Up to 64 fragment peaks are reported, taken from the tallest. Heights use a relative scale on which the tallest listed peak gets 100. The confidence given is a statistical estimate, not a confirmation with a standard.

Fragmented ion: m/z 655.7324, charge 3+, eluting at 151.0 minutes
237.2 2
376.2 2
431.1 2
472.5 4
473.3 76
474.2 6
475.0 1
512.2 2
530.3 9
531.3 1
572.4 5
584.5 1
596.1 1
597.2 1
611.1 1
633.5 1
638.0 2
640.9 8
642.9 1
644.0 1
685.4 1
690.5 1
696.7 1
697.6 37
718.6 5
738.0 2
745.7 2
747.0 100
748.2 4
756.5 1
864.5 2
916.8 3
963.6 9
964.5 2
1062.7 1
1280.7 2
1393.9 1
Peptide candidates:
  TSLEVPEINALLLVPK[+229.1629] (90%)
Modifications: a TMT 6/10/11-plex tag on K16 | Chemical formula: C88[13C]4H158N19[15N]O26 | Monoisotopic mass: 1964.1761 Da | Cleavages seen: 5 of 15 | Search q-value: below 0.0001 | Species: Homo sapiens | Order not shown by the fragments: T1-V5, P6-L12
Ions assigned: 376.2 is y1, 473.3 is y2, 572.4 is y3, 718.6 is y11²⁺, 530.3 is b5, 1280.7 is b12, 640.9 is b12²⁺, 697.6 is b13²⁺, 747.0 is b14²⁺, 738.0 is b14-H2O²⁺, 474.2 is y2 M+1, 531.3 is b5 M+1

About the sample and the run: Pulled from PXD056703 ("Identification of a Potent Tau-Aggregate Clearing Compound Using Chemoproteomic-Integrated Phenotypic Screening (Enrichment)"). The sample was taken from Homo sapiens. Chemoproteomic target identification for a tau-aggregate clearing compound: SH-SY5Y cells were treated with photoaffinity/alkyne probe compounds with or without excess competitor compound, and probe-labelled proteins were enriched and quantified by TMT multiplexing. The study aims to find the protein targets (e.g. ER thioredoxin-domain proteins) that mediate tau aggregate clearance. The sample: strain: SH-SY5Y; material: cell lysate; extract: streptavidin enrichment of probe-labelled proteins. Digestion enzyme: trypsin. Which instrument and fragmentation? Orbitrap Fusion Lumos and CID. Fragment m/z values are accurate only to about 0.5.